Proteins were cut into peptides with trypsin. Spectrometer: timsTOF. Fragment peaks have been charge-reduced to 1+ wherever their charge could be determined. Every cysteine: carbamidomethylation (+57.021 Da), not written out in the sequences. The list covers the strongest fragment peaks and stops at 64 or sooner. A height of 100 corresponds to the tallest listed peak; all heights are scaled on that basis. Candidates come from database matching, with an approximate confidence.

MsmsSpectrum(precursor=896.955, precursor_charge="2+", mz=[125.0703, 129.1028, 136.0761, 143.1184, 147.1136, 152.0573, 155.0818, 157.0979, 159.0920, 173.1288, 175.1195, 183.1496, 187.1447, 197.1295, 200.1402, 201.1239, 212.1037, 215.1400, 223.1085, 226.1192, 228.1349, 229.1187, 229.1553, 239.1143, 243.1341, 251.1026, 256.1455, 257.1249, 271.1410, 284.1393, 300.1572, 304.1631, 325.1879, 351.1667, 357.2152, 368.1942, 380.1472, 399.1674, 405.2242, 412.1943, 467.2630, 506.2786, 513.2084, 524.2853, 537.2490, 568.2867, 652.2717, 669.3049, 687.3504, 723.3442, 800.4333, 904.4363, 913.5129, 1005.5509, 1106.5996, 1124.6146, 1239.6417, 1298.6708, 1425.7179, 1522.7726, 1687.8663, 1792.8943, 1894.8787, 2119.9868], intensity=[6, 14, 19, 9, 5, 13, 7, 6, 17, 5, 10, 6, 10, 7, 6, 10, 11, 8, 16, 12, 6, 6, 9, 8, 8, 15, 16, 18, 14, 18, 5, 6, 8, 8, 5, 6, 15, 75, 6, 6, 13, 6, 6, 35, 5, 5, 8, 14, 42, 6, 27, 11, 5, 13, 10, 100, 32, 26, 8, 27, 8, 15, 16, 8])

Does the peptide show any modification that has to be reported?
None.

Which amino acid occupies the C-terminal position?
Threonine (T)

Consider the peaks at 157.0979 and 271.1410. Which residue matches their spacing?
Spacing 114.0431 -> asparagine (N), residue mass 114.0429.

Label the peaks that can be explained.
- 257.1249: y2 +HT
- 467.2630: y4 +PL
- 524.2853: y5 +G
- 687.3504: y6 +Y
- 800.4333: y7 +L
- 913.5129: y8 +I
- 1124.6146: y10 +PN
- 1239.6417: y11 +D
- 1425.7179: y12 +W
- 1522.7726: y13 +P
- 157.0979: b2 +VG
- 271.1410: b3 +N
- 368.1942: b4 +P
- 669.3049: b6 +WD
- 239.1143: y2-H2O
- 506.2786: y5-H2O
- 1106.5996: y10-H2O
- 351.1667: b4-NH3
- 537.2490: b5-NH3
- 652.2717: b6-NH3
- 129.1028: a2
- 155.0818: internal-GP
- 200.1402: internal-NI-CO
- 212.1037: internal-NP
- 228.1349: internal-NI
- 256.1455: internal-PW-CO
- 284.1393: internal-PW
- 325.1879: internal-PNI
- 399.1674: internal-PWD
- 405.2242: internal-GPLH
- 513.2084: internal-NPWD
- 723.3442: internal-PWDPNI
- 136.0761: imm(Y)
- 159.0920: imm(W)

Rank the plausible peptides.
VGNPWDPNILYGPLHT, probability 0.99

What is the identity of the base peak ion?
At m/z 1124.6146 the ion is y10, which denotes the last 10 residues (PNILYGPLHT), charge 1+.

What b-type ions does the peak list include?
b2, b3, b4 and b6.

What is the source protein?
Alpha-aminoadipic semialdehyde dehydrogenase (Aldh7a1, Q9DBF1), residues 359 to 374.

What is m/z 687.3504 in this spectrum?
Peak at m/z 687.3504, assigned y6: the last 6 residues (YGPLHT), charge 1+.